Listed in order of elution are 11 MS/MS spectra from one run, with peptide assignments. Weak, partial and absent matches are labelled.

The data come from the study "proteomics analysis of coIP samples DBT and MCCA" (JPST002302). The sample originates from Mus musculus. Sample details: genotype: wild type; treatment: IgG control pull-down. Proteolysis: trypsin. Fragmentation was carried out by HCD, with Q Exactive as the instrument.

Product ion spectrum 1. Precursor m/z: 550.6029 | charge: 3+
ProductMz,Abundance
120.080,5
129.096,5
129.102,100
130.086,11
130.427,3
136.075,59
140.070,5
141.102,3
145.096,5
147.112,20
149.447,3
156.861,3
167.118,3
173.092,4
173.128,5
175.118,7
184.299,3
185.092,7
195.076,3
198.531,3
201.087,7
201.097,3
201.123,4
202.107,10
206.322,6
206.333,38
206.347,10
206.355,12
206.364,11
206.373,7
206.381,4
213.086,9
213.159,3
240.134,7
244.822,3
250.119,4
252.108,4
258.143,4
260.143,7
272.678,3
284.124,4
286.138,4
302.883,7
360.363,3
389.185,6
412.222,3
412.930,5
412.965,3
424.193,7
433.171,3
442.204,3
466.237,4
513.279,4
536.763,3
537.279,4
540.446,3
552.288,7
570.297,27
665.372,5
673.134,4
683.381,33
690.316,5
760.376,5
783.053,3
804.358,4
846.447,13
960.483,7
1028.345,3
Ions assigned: 147.112 is y1; 513.279 is y4; 570.297 is y5; 683.381 is y6; 846.447 is y7; 960.483 is y8; 260.143 is b2; 389.185 is b3; 690.316 is b6; 804.358 is b7; 129.102 is y1-H2O; 130.086 is y1-NH3; 201.123 is y2-NH3; 552.288 is y5-H2O; 665.372 is y6-H2O; 536.763 is y9-NH3^2+; 424.193 is internal GH(cam)TA; 466.237 is internal LGH(cam)T; 136.075 is immonium Y
Assignment: MKETAENYLGH(cam)TAK (more likely than not)

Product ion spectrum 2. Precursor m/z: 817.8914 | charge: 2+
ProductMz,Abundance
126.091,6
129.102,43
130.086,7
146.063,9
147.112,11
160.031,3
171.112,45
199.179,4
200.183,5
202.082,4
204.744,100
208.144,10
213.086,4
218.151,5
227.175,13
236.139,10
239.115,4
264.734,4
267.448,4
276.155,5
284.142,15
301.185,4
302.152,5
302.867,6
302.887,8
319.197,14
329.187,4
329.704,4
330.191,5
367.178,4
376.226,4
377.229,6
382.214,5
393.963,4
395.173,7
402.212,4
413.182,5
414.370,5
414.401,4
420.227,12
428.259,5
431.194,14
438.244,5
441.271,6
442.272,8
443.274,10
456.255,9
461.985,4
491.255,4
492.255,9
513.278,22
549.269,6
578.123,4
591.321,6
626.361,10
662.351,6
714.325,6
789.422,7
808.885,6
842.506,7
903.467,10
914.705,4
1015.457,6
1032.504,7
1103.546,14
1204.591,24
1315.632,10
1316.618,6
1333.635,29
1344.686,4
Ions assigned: 147.112 is y1; 218.151 is y2; 319.197 is y3; 456.255 is y4; 513.278 is y5; 626.361 is y6; 789.422 is y7; 903.467 is y8; 1032.504 is y9; 1103.546 is y10; 1204.591 is y11; 1333.635 is y12; 302.152 is b2; 431.194 is b3; 129.102 is y1-H2O; 130.086 is y1-NH3; 301.185 is y3-H2O; 438.244 is y4-H2O; 1315.632 is y12-H2O; 284.142 is b2-H2O; 413.182 is b3-H2O; 146.063 is a1; 808.885 is precursor-H2O^2+
Assignment: (ac)-MKETAENYLGHTAK (more likely than not); else MK(ac)ETAENYLGHTAK (less likely)
The site of the modification is ambiguous.

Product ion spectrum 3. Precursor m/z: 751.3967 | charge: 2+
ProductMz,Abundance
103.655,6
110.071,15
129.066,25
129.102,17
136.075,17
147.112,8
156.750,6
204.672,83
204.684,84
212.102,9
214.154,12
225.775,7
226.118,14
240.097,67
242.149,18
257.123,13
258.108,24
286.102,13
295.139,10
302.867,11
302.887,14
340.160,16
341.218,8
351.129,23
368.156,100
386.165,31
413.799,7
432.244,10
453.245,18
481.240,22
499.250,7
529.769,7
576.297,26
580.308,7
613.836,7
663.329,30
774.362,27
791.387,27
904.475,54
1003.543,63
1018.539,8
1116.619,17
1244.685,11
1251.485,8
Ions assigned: 147.112 is y1; 432.244 is y4; 576.297 is y6; 663.329 is y7; 791.387 is y8; 904.475 is y9; 1003.543 is y10; 1116.619 is y11; 1244.685 is y12; 258.108 is b2; 386.165 is b3; 499.250 is b4; 129.102 is y1-H2O; 774.362 is y8-NH3; 613.836 is y12-H2O^2+; 240.097 is b2-H2O; 368.156 is b3-H2O; 481.240 is b4-H2O; 580.308 is b5-H2O; 214.154 is internal QI-CO; 242.149 is internal QI; 257.123 is internal QQ; 341.218 is internal QIV
Assignment: EQQIVIQSSGGLS(fo)K (more likely than not); else EQQIVIQSS(fo)GGLSK (less likely)
The site of the modification is ambiguous.

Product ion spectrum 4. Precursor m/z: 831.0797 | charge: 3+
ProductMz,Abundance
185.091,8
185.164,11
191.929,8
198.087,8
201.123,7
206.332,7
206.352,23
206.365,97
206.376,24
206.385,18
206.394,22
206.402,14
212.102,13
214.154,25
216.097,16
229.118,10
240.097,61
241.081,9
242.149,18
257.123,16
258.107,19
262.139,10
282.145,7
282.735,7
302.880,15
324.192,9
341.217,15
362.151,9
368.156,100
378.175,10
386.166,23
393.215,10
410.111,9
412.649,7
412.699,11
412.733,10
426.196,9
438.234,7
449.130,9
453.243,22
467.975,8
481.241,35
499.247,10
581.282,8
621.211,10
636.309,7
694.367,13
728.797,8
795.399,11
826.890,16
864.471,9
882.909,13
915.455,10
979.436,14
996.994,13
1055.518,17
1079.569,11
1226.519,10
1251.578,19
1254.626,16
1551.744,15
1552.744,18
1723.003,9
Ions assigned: 393.215 is y3; 979.436 is y8; 1251.578 is y10; 826.890 is y15^2+; 996.994 is y18^2+; 258.107 is b2; 386.166 is b3; 499.247 is b4; 240.097 is b2-H2O; 241.081 is b2-NH3; 368.156 is b3-H2O; 481.241 is b4-H2O; 341.217 is internal QIV
Assignment: EQQIVIQSSGGLSK(cam)DDIENM(ox)VK (about even)

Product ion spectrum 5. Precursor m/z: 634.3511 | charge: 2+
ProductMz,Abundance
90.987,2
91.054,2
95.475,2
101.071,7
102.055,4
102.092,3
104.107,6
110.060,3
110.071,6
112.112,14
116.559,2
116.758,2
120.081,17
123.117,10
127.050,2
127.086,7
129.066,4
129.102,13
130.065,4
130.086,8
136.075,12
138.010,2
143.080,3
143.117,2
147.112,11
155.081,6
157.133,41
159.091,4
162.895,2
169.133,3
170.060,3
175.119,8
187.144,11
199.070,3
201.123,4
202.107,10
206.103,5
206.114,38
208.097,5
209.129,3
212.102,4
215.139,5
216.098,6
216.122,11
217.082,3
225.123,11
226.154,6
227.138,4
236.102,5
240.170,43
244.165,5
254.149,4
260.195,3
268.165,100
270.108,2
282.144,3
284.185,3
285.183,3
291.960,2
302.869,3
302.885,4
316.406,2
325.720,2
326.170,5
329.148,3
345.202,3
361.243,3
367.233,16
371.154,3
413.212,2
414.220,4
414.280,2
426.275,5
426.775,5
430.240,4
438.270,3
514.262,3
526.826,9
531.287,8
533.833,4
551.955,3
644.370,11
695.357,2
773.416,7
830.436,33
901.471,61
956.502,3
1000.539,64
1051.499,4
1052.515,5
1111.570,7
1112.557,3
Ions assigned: 175.119 is y1; 430.240 is y4; 531.287 is y5; 644.370 is y6; 773.416 is y7; 830.436 is y8; 901.471 is y9; 1000.539 is y10; 268.165 is b2; 367.233 is b3; 438.270 is b4; 413.212 is y4-NH3; 514.262 is y5-NH3; 1111.570 is y11-NH3; 112.112 is a1; 240.170 is a2; 127.086 is internal GP-CO; 129.066 is internal AG; 155.081 is internal GP; 187.144 is internal IT-CO; 215.139 is internal IT; 101.071 is immonium Q; 102.055 is immonium E
Assignment: (+26)-LQVAGEITTGPR (highly likely)
Backbone bonds with an ion: 8 of 11

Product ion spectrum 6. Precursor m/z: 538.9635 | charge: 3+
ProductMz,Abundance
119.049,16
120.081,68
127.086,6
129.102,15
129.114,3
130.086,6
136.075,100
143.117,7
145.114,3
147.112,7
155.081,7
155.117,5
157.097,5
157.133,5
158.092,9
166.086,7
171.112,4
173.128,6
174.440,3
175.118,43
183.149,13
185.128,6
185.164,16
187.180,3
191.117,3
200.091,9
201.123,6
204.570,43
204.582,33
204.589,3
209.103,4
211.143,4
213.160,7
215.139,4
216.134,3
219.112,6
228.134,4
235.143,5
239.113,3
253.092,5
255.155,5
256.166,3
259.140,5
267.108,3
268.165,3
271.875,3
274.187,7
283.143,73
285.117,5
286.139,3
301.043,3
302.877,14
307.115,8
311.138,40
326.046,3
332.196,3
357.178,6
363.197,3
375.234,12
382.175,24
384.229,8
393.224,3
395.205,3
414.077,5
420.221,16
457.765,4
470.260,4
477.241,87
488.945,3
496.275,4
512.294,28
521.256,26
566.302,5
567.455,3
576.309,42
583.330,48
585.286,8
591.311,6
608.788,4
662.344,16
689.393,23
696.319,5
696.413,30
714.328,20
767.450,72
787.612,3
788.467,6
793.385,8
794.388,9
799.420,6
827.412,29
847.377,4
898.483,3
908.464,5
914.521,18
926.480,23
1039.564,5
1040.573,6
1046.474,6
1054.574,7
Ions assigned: no assignments
Assignment: not identified

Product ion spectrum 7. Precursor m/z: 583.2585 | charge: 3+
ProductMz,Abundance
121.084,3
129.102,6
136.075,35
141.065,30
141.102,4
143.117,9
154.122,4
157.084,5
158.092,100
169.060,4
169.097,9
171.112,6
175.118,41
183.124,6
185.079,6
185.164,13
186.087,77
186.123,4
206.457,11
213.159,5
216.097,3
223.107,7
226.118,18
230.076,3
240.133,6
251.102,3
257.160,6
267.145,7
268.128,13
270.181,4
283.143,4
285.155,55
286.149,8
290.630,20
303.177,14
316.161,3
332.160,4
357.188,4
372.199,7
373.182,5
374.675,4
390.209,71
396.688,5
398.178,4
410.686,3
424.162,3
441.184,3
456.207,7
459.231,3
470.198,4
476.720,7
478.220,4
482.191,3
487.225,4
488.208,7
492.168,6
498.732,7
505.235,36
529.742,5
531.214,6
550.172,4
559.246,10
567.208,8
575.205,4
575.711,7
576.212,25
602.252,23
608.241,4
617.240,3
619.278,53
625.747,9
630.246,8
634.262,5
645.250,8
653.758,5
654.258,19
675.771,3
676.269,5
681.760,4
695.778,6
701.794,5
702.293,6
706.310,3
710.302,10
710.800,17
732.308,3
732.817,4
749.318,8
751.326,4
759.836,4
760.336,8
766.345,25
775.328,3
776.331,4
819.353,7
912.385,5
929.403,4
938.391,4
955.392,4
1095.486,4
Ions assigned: no assignments
Assignment: no reliable match

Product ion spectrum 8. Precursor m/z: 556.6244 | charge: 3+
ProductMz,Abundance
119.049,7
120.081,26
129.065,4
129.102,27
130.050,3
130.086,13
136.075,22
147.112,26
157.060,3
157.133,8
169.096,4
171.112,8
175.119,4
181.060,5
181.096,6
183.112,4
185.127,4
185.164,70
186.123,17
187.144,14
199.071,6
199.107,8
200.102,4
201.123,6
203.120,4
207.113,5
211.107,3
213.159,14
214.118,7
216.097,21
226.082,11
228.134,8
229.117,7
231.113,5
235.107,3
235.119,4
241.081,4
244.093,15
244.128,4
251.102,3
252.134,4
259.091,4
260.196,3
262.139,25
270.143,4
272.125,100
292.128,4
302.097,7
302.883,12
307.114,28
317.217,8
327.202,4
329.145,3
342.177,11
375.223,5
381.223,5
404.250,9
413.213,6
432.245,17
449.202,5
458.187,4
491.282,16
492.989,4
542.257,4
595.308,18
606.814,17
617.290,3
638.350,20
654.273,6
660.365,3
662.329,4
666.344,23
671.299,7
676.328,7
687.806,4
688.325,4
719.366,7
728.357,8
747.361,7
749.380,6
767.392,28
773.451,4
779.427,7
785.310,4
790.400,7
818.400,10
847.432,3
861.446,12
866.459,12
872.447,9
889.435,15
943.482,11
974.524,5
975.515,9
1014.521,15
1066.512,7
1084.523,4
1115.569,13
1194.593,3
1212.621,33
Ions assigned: no assignments
Assignment: none found

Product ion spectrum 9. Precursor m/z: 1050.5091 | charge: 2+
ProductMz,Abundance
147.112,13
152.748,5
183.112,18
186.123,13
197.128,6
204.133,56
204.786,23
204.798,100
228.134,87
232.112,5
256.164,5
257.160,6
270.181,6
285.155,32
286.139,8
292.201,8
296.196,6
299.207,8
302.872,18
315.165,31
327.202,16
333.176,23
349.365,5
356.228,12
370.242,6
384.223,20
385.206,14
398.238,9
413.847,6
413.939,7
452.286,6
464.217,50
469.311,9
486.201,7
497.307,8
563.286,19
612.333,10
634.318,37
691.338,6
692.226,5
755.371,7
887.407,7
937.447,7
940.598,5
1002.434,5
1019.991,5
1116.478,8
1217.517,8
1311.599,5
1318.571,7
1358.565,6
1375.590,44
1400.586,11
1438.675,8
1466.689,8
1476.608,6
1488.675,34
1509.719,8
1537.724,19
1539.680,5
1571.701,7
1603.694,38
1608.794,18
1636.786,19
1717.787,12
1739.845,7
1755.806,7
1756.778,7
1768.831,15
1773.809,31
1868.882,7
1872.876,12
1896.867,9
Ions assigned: no assignments
Assignment: no confident match

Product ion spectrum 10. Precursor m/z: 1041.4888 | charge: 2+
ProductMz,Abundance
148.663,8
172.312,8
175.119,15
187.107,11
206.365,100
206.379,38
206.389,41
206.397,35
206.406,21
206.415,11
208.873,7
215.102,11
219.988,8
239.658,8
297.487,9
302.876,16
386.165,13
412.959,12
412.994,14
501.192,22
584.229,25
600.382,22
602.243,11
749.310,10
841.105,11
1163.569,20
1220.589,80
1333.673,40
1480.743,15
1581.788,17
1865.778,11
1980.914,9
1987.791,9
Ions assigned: 175.119 is y1; 600.382 is y5; 1163.569 is y10; 1220.589 is y11; 1333.673 is y12; 1480.743 is y13; 1581.788 is y14; 215.102 is b2; 386.165 is b4; 501.192 is b5; 602.243 is b6; 749.310 is b7; 584.229 is b6-H2O; 187.107 is a2
Assignment: (+26)-STNGDTFLGGEDFDQALLR (highly likely)
Backbone bonds with an ion: 9 of 18

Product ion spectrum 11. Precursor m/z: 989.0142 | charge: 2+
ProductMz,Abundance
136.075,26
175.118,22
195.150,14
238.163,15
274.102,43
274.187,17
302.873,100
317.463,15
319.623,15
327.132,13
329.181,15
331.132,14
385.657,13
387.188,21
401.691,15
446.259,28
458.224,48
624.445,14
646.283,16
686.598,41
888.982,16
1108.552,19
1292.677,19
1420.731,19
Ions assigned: 446.259 is y4; 1108.552 is y10; 1292.677 is y12; 1420.731 is y13; 274.102 is b3; 387.188 is b4; 458.224 is b5; 329.181 is y3-H2O
Assignment: SGELAVQALDQ(deam)FATVVEAK (more likely than not)